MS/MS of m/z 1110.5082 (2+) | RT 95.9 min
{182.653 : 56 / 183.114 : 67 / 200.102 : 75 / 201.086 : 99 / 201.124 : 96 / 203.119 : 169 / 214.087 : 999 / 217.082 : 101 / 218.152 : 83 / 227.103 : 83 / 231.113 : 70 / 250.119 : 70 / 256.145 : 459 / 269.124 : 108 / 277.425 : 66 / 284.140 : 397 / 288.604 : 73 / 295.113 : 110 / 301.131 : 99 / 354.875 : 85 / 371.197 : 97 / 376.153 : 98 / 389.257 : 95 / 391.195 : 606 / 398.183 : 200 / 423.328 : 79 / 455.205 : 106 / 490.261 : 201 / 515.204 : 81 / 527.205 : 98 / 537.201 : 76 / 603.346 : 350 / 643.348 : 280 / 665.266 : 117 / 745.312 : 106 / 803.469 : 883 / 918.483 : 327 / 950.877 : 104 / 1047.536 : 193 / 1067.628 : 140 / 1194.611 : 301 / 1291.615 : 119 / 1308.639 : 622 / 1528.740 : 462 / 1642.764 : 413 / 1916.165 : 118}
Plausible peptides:
* FM(+15.99)PWNGYNFEDSILVSER (prob. 0.99)
Molecular formula: C101H142N24O31S; Calculated mass: 2218.9994 Da; Cleavages seen: 11 of 17; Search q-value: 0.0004; Residues whose order the peaks leave open: F1-M2, P3-W4, G6-Y7, S12-I13, S16-R18
Peak identities: 183.114 internal SI-H2O, 201.124 internal SI, 217.082 internal SE, 231.113 b2-CH4SO, 256.145 internal PW-CO, 284.140 internal PW, 295.113 b2, 301.131 internal WN, 391.195 y3, 398.183 internal PWN, 455.205 internal PWNG, 490.261 y4, 603.346 y5, 803.469 y7, 918.483 y8, 1047.536 y9, 1194.611 y10, 1291.615 y11-NH3, 1308.639 y11, 1528.740 y13, 1642.764 y14

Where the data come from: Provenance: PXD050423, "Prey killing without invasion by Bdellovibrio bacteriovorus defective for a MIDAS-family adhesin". Conditions of this sample: organism: Escherichia coli prey with Bdellovibrio bacteriovorus predator; strain: B. bacteriovorus HD100 Δbd0875 on E. coli S17-1; material: empty bdelloplasts enriched by Percoll gradient; genotype: predator deletion of bd0875 (MIDAS adhesin). Proteolysis: trypsin. MS/MS on Q Exactive, fragmentation by HCD.